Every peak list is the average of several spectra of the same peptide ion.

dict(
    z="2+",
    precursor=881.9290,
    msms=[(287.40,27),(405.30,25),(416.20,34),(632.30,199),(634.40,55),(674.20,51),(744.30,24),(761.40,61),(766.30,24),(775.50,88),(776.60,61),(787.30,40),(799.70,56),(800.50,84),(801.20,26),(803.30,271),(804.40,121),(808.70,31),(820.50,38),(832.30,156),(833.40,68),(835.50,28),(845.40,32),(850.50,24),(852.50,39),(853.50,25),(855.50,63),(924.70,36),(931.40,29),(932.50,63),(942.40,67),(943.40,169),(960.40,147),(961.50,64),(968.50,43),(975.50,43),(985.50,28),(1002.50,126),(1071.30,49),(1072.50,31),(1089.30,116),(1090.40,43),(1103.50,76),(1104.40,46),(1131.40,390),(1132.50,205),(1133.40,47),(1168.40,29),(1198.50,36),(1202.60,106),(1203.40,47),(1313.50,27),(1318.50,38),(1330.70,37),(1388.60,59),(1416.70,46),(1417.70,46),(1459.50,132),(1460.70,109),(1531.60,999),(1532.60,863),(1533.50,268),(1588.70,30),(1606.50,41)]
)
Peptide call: FREQLEQAEWVDGR [very high]
Formula: C77H115N23O25; Protein match: PKHD-type hydroxylase YbiX (ybiX, P75779); Protein positions: 17-30; Order taken from the database: F1-R2, W10-V11
Fragment annotation: 405.30 (a3) | 416.20 (b3-NH3) | 632.30 (y5) | 674.20 (b5) | 744.30 (y6-NH3) | 761.40 (y6) | 775.50 (a6) | 803.30 (b6) | 804.40 (b6 iso1) | 832.30 (y7) | 833.40 (y7 iso1) | 931.40 (b7) | 942.40 (y8-H2O) | 943.40 (y8-NH3) | 960.40 (y8) | 961.50 (y8 iso1) | 985.50 (b8-NH3) | 1002.50 (b8) | 1071.30 (y9-H2O) | 1089.30 (y9) | 1090.40 (y9 iso1) | 1103.50 (a9) | 1131.40 (b9) | 1132.50 (b9 iso1) | 1202.60 (y10) | 1203.40 (y10 iso1) | 1313.50 (y11-NH3) | 1330.70 (y11) | 1388.60 (a11) | 1416.70 (b11) | 1417.70 (b11 iso1) | 1459.50 (y12) | 1460.70 (y12 iso1) | 1531.60 (b12) | 1532.60 (b12 iso1) | 1588.70 (b13)

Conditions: Organism of origin: Escherichia coli. Acquired with CID fragmentation. Fragment m/z values are accurate only to about 0.5.